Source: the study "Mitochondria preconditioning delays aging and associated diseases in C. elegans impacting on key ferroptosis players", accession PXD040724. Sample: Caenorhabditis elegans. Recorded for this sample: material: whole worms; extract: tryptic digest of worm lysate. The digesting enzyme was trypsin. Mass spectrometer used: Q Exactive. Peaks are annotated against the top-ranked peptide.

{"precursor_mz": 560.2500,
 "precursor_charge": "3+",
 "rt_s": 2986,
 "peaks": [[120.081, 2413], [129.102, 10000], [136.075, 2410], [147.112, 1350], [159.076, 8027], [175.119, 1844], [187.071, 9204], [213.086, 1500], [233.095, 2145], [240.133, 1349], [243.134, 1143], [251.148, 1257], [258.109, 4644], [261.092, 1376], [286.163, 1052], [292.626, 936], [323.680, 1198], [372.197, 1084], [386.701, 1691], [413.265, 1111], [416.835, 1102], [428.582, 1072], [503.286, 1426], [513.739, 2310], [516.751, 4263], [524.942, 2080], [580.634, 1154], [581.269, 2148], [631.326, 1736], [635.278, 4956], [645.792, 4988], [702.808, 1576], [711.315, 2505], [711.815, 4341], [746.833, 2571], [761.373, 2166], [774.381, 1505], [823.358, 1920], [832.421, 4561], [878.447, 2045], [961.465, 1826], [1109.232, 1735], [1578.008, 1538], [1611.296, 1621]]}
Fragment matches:
b2 187.071
a2 159.076
y11++ 645.792
b3 258.109
y7 832.421
y9++ 516.751
y13++ 746.833
y12++ 711.315
y6 761.373
y10++ 581.269
internal ME-CO 233.095
y1 175.119
y8 961.465
y12-NH3++ 702.808
internal ME 261.092
Likeliest peptide: DAAMEEAEAEEKAER
Confidence: 0.90
Close rivals: n/a
Mods: none
Mass error: +7.7 ppm
Bonds covered: 9 of 14
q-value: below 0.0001
Protein: Probable Hsp90 co-chaperone cdc37 (cdc-37, O02108)
Organism: Caenorhabditis elegans
Order not shown by the fragments: D1-A2, E10-E14